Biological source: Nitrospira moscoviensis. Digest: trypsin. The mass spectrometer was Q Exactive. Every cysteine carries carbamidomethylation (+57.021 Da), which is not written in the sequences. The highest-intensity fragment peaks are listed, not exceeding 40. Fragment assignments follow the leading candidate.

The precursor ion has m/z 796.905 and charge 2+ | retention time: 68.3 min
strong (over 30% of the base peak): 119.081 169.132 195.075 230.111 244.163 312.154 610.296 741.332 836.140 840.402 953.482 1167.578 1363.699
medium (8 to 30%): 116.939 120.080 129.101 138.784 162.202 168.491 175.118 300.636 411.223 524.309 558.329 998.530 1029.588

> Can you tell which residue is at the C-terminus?
Arginine, R.

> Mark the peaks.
{"175.118": "y1", "610.296": "y6", "741.332": "y7", "840.402": "y8", "953.482": "y9", "1167.578": "y11", "1363.699": "y13", "230.111": "b2", "312.154": "internal-PVD", "411.223": "internal-PVDV", "524.309": "internal-PVDVI"}

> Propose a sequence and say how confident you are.
TQPVDVIVMGTYGGR, probability 0.99